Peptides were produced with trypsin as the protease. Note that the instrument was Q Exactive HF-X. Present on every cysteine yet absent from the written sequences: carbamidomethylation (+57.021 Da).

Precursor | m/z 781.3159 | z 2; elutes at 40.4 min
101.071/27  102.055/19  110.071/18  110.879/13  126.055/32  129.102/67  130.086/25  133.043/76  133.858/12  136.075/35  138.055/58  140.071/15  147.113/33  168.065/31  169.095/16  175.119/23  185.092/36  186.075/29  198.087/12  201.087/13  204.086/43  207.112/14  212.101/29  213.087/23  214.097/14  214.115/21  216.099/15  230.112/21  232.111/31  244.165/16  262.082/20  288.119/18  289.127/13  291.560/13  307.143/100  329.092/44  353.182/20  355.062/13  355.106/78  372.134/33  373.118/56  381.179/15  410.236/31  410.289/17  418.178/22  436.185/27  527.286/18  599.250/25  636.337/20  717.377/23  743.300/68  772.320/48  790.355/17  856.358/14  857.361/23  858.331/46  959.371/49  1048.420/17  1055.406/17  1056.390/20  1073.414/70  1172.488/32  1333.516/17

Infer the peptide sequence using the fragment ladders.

The precursor ion (m/z 781.3159, charge 2+) has a neutral mass of 1560.617 Da.

y series read C-terminus first; origin at water plus a proton (19.018):
y1 147.113: +128.095 = K
y2 307.143: +160.030 = C(+57.02)
y3 436.185: +129.042 = E
y4 599.250: +163.065 = Y
y6 743.300: +144.050 = possibly G + S (order not shown)
y7 858.331: +115.031 = D
y8 959.371: +101.040 = T
y9 1073.414: +114.043 = N
y10 1172.488: +99.074 = V
From the final y ion to the full peptide (MH+): 389.14 = unidentified residues

Putting the steps together: [389.14]VNTD[144.050]YECK. This is not a full sequence.

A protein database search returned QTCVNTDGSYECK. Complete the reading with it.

389.14 Da is QTC[Carbamidomethyl], whose residues add up to 389.137.
144.050 Da is GS, whose residues add up to 144.053.
Calculated mass 1560.618 Da; observed 1560.617 Da.

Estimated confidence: 0.99
Matched peaks:
y1	147.11
y2	307.14
y3	436.19
y4	599.25
y6	743.30
y7	858.33
y8	959.37
y9	1073.41
y10	1172.49
b2	230.11
y1-H2O	129.10
y1-NH3	130.09
y3-H2O	418.18
y9-H2O	1055.41
y9-NH3	1056.39
b2-H2O	212.10
b2-NH3	213.09
b3-H2O	372.13
b3-NH3	373.12
a1	101.07
prec-H2O++	772.32
int NT-H2O	198.09
int NT	216.10
imm(E)	102.06
imm(C(cam))	133.04
imm(Y)	136.08